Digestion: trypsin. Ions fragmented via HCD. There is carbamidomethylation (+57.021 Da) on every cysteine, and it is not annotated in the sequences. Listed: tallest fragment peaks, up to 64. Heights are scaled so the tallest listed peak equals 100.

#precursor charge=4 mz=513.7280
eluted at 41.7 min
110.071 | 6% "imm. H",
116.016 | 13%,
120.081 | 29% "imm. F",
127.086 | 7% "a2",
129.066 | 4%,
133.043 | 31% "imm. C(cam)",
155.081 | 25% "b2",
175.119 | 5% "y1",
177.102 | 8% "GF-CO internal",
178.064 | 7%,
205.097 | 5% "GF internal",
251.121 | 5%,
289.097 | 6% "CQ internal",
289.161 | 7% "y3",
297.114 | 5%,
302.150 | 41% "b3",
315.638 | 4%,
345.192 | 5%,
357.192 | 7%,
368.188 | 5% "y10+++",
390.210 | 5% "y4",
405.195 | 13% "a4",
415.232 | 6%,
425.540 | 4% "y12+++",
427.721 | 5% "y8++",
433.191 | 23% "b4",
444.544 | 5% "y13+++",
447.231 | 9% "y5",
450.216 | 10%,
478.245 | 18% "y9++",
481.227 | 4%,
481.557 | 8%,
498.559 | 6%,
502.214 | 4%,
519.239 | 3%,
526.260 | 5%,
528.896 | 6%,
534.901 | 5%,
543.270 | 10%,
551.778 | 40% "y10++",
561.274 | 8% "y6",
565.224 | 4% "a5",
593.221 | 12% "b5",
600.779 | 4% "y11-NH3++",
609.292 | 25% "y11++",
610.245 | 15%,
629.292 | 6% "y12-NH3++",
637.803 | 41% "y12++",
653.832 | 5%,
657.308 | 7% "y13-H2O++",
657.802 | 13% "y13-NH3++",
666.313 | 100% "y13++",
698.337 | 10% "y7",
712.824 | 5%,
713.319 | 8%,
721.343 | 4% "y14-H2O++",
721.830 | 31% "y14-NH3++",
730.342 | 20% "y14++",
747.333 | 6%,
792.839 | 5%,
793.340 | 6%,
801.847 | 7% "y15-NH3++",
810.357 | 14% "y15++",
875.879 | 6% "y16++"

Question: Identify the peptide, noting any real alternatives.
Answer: PGFMCQGGDFTRHNGTGGR, 99%

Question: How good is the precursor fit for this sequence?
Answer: With a calculated m/z of 513.7285, the error comes to -1.0 ppm.

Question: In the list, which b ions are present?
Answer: b2, b3, b4 and b5.